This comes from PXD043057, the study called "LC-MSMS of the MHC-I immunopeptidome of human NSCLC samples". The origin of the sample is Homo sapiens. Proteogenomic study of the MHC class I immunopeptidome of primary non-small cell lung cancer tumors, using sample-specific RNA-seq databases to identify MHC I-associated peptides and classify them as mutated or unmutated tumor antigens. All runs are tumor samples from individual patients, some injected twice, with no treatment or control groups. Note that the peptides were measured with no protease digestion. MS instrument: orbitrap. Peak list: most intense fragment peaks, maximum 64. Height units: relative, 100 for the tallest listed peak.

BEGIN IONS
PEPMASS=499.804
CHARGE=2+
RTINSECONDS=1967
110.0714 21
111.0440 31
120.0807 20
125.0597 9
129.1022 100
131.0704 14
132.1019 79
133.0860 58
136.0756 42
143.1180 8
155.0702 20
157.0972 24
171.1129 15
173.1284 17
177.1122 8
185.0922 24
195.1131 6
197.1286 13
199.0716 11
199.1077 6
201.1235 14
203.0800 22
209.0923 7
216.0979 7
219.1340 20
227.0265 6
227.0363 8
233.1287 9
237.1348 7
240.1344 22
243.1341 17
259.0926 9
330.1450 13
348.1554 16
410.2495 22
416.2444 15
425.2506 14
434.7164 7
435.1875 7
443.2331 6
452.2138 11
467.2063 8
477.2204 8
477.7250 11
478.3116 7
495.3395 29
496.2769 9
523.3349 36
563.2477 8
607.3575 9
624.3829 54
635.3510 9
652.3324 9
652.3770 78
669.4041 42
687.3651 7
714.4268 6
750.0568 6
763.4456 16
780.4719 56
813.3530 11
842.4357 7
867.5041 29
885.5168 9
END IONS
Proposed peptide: RPVGIEKSL
Confidence: firm
Intensity explained: 38%
Backbone bonds with an ion: 5 of 8
Organism: Homo sapiens
Order not fixed by the main ion series: R1-G4
Marked peaks: 132.1019 = y1, 219.1340 = y2, 410.2495 = b4, 523.3349 = b5, 652.3770 = b6, 780.4719 = b7, 867.5041 = b8, 201.1235 = y2-H2O, 237.1348 = b2-NH3, 635.3510 = b6-NH3, 763.4456 = b7-NH3, 425.2506 = b8-H2O^2, 495.3395 = a5, 624.3829 = a6, 496.2769 = int. PVGIE